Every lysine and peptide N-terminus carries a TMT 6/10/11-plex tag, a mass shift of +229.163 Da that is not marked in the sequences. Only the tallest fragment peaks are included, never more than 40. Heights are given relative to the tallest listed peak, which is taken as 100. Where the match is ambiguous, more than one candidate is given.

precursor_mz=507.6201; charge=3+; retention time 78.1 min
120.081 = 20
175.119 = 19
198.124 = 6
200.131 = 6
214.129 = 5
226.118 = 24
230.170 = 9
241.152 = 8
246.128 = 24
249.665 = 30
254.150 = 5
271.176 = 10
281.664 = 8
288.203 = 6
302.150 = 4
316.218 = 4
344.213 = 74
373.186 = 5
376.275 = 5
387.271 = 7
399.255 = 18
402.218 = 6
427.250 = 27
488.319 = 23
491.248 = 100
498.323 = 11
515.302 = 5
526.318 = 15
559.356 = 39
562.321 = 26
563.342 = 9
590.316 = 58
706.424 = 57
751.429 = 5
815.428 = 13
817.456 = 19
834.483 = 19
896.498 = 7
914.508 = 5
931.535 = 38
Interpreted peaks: b2 at 491.248, b1 at 344.213, b3 at 590.316, y6 at 706.424, y5 at 559.356, y8 at 931.535, b2-CH4SO at 427.250, a3 at 562.321, PQ internal at 226.118, y4 at 488.319, imm. F at 120.081, y1 at 175.119, y7 at 834.483, y7-NH3 at 817.456, b3-CH4SO at 526.318, b5 at 815.428, y2-NH3 at 271.176, intact tag at 230.170, y3 at 387.271, y2 at 288.203, PQ-CO internal at 198.124, b5-CH4SO at 751.429, PQF internal at 373.186, y8-NH3 at 914.508, a1 at 316.218
Match: NM(ox)VPQFATVIR
Certainty: 0.99
Monoisotopic mass: 1519.8384 Da | Precursor error: +0.1 ppm | Bond coverage: 10 of 10 | Precursor neutral mass: 1519.838 Da

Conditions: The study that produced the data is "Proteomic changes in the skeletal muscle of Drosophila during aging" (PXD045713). In terms of species, the sample is from Drosophila melanogaster. The sample: run type: fraction series; strain: w1118; material: thorax (skeletal muscle), male; mixed conditions: age 1 week and 8 weeks; fraction: 6. Enzyme: trypsin. MS instrument: Orbitrap Fusion | fragmentation: HCD.